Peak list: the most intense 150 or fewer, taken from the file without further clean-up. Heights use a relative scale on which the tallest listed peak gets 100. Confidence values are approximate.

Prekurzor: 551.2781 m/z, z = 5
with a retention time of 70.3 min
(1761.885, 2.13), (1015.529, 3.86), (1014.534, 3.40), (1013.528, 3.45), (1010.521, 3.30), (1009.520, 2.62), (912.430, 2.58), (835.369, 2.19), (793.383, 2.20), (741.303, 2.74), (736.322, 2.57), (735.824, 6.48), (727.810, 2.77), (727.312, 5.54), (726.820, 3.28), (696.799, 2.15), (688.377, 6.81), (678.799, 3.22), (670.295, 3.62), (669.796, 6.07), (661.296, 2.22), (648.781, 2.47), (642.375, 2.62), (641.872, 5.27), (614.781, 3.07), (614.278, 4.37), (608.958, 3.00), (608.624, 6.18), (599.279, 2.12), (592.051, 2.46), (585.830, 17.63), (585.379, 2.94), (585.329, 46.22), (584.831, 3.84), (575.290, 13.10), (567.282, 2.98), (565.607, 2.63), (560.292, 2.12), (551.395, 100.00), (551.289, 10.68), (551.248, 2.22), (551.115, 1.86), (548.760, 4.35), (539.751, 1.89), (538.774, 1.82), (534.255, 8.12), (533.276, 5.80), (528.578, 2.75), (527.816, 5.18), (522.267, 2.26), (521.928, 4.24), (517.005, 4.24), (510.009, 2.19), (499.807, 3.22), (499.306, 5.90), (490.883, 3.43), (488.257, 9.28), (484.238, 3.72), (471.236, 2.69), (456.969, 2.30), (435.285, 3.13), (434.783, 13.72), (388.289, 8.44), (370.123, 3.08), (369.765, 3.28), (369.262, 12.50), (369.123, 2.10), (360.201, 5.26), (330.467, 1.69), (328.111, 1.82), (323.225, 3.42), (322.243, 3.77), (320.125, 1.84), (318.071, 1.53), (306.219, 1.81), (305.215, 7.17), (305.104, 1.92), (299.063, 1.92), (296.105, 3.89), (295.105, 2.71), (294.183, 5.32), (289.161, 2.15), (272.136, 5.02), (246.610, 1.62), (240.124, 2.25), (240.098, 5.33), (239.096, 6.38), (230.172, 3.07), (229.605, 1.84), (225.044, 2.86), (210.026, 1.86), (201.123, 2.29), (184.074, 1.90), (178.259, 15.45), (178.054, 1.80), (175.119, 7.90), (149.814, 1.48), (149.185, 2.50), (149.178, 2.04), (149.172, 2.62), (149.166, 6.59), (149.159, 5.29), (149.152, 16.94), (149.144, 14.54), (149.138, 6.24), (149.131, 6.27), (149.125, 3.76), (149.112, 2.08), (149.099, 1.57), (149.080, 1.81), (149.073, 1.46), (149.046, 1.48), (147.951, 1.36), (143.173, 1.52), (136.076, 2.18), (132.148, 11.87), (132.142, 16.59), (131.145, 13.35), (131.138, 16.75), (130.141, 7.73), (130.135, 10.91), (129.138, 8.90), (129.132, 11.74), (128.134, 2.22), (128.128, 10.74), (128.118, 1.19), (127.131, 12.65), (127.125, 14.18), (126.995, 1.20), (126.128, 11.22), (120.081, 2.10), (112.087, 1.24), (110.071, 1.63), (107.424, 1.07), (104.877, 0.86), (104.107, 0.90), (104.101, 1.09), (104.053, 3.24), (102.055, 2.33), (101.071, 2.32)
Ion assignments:
175.119 → y1+ +R
289.161 → y2+ +N
360.201 → y3+ +A
488.257 → y4+ +Q
575.290 → y5+ +S
688.377 → y6+ +L
548.760 → y9++ +E[Cation:Ca]IQ
614.278 → y10++ +M
678.799 → y11++ +E
735.824 → y12++ +N
369.262 → b1++ +[TMTpro]-K[TMTpro]
434.783 → b2++ +M
499.306 → b3++ +E
527.816 → b4++ +G
585.329 → b5++ +D
641.872 → b6++ +L
912.430 → b10++
272.136 → y2-NH3+
471.236 → y4-NH3+
539.751 → y9-H2O++
669.796 → y11-H2O++
726.820 → y12-H2O++
727.312 → y12-NH3++
201.123 → int LS
101.071 → imm. Q
102.055 → imm. E
104.053 → imm. M
112.087 → imm. R-NH3
305.215 → tag ion
126.128 → reporter
127.125 → reporter
127.131 → reporter
128.128 → reporter
128.134 → reporter
129.132 → reporter
129.138 → reporter
130.135 → reporter
130.141 → reporter
131.138 → reporter
131.145 → reporter
132.142 → reporter
132.148 → reporter
306.219 → tag ion M+1
369.765 → b1++ M+1
435.285 → b2++ M+1
499.807 → b3++ M+1
585.830 → b5++ M+1
614.781 → y10++ M+1
642.375 → b6++ M+1
670.295 → y11-H2O++ M+1
727.810 → y12-NH3++ M+1
736.322 → y12++ M+1
Proposed sequence: [TMTpro]-K[TMTpro]MEGDLNEMEIQLSQANR and a calcium ion in place of two protons (+37.947 Da), position not fixed by the fragments [fairly high]

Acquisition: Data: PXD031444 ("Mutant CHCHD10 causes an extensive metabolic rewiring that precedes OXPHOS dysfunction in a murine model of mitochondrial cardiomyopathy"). The material is from Mus musculus. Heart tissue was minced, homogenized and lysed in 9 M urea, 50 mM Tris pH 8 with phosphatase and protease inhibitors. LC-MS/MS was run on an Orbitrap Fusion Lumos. Recorded for this sample: material: heart. The proteins had been digested by trypsin. Fragment spectra were generated by HCD and measured on Orbitrap Fusion Lumos.